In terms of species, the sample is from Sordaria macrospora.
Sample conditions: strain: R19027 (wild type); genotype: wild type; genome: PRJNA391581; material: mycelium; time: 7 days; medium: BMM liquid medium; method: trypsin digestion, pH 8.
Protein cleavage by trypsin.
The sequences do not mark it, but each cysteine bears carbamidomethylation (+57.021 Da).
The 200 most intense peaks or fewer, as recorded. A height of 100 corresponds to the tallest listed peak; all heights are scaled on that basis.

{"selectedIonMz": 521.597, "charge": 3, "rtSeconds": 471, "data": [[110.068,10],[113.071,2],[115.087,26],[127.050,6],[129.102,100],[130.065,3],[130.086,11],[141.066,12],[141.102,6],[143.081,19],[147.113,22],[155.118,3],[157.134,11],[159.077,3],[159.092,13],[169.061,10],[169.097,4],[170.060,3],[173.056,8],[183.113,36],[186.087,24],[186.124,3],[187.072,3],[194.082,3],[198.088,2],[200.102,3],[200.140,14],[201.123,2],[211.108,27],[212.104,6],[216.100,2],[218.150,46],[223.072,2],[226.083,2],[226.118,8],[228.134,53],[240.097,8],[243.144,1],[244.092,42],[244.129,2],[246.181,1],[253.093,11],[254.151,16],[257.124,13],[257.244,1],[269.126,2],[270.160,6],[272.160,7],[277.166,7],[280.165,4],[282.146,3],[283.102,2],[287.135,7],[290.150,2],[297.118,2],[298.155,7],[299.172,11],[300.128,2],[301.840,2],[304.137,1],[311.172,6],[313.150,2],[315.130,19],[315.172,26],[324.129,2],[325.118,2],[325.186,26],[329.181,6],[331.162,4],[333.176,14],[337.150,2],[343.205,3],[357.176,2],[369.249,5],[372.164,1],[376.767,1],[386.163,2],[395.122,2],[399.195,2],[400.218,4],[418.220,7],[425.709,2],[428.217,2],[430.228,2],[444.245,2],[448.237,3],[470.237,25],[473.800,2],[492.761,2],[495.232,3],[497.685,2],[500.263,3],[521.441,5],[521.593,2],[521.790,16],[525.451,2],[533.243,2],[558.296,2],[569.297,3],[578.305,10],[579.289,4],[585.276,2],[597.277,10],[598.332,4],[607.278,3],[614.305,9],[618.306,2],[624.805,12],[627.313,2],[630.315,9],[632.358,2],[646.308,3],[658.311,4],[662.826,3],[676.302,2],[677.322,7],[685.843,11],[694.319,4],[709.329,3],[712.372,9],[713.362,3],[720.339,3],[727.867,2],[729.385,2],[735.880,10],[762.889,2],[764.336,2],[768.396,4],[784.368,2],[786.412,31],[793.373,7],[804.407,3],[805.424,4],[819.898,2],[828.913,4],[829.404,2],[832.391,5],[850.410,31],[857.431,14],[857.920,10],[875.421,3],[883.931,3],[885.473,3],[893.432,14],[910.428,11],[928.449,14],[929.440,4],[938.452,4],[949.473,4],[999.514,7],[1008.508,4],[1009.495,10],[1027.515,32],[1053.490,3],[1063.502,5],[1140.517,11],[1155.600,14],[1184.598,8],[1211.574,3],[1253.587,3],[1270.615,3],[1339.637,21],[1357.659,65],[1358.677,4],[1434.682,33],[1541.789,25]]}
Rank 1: KWGQNVGVDRM(ox)EK
Match confidence: 90%
Modifications: oxidation on M11
Elemental formula: C66H107N21O21S
Calculated monoisotopic mass: 1561.7671 Da
Intensity explained: 23%
Cleavages seen: 8 of 12
From protein: Uncharacterized protein (SMACR_08587, A0A8S8ZQQ9)
Taxon: Sordaria macrospora
Order not fixed by the main ion series: G3-Q4, G7-V8, R10-E12
Explained peaks:
m/z 129.10: y1-H2O
m/z 130.09: y1-NH3
m/z 147.11: y1
m/z 159.09: immonium W
m/z 290.15: y4(2+)
m/z 298.16: b2-NH3
m/z 425.71: y7(2+)
m/z 500.26: b4
m/z 521.59: parent(3+)
m/z 579.29: y4
m/z 597.28: b5-NH3
m/z 614.31: b5
m/z 624.81: y11(2+)
m/z 676.30: y5-H2O
m/z 694.32: y5
m/z 709.33: y12-NH3(2+)
m/z 729.39: y6-CH4SO
m/z 786.41: y7-CH4SO
m/z 832.39: y7-H2O
m/z 850.41: y7
m/z 885.47: y8-CH4SO
m/z 949.47: y8
m/z 1184.60: y11-CH4SO
m/z 1270.62: b11-NH3
m/z 1434.68: y12
Apparently also in the isolation window: LNAAGDAISDKVSENKHDAK/4 at m/z 521.52, with y2 218.15, b2 228.13, b3 299.17, y3 333.18, y4 470.24, y5 598.33, y6 712.37, y8 928.45, y9 1027.52, b12 1155.60, y14 1541.79